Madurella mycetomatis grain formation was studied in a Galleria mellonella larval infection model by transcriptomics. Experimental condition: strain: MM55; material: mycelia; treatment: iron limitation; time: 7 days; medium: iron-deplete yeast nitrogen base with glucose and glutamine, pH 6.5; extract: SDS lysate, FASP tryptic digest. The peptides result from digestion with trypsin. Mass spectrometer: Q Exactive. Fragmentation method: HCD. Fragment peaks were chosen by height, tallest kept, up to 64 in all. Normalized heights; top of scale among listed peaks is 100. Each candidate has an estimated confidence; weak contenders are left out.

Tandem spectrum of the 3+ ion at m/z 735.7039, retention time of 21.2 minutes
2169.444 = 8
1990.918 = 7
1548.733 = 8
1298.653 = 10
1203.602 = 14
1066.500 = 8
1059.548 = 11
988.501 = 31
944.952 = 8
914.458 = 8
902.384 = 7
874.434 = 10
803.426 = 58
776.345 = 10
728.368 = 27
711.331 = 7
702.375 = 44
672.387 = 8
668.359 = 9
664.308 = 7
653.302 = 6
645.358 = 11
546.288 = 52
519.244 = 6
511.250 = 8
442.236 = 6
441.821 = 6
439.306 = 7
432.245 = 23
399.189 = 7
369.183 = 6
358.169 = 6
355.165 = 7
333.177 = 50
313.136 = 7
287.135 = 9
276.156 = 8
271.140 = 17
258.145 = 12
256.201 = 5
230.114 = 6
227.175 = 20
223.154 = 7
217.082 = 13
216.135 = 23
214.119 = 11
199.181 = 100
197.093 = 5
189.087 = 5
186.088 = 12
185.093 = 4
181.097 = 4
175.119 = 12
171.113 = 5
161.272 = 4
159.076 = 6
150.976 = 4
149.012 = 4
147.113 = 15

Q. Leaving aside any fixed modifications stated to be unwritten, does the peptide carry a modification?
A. No reportable modification.

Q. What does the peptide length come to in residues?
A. The peptide has 22 residues.

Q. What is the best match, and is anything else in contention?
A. IIDTSKSEQGSAGQTGVNVGEK - near certain, 99%

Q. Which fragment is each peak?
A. 147.113 [y1], 276.156 [y2], 333.177 [y3], 432.245 [y4], 546.288 [y5], 645.358 [y6], 702.375 [y7], 803.426 [y8], 988.501 [y10], 1203.602 [y13], 227.175 [b2], 258.145 [y2-H2O], 914.458 [y9-NH3], 199.181 [a2], 159.076 [internal-SA], 186.088 [internal-QG], 189.087 [internal-TS], 214.119 [internal-VN], 216.135 [internal-SK], 217.082 [internal-DT], 230.114 [internal-QT], 271.140 [internal-GVN], 287.135 [internal-GQT]

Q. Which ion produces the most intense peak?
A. m/z: 199.181 | Ion: a2 | Description: the first 2 residues (II), charge 1+, minus CO

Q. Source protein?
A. Ras-related protein Rab-8A (MMYC01_204816, A0A175VY54), residues 176 to 197.

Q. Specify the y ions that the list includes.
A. y1, y2, y3, y4, y5, y6, y7, y8, y10 and y13.